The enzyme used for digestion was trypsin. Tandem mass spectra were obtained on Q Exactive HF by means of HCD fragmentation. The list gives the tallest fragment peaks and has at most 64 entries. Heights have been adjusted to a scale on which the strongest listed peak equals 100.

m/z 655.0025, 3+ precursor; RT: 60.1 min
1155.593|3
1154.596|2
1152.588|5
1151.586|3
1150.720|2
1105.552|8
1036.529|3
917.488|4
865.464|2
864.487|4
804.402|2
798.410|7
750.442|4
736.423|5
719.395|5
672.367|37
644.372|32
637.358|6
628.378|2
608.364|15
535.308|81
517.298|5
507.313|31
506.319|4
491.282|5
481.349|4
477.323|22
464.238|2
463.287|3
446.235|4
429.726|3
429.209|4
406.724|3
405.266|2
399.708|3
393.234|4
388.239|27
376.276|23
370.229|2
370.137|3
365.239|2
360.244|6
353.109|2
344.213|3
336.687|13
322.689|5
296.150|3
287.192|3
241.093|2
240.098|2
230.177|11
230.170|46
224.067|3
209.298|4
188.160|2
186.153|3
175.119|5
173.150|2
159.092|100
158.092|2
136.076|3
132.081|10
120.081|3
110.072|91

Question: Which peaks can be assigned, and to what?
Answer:
376.276: y1 +K(+229.16)
477.323: y2 +T
608.364: y3 +M
736.423: y4 +Q
865.464: y5 +E
1036.529: y7 +GN
1105.552: y8 +S(-18.01)
287.192: b1 +(+229.16)-G
388.239: b2 +T
535.308: b3 +F
672.367: b4 +H
336.687: b4^2
429.726: b5^2 +W
464.238: b6^2 +S(-18.01)
719.395: y4-17
370.229: b2-18
517.298: b3-18
360.244: a2
507.313: a3
644.372: a4
241.093: S(-18.01)GN internal
370.137: S(-18.01)GNE internal
110.072: immonium H
120.081: immonium F
159.092: immonium W
230.170: intact tag

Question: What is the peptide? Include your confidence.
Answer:
#1 (+229.16)-GTFHWS(-18.01)GNEQMTK(+229.16) - 90%

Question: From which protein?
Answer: Methionine adenosyltransferase 2 subunit beta (MAT2B, Q9NZL9), residues 246 to 258.

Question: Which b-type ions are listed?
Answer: b1, b2, b3, b4, b5 and b6.

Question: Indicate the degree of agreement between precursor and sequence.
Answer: The m/z calculates to 655.0014, so the error is +1.7 ppm.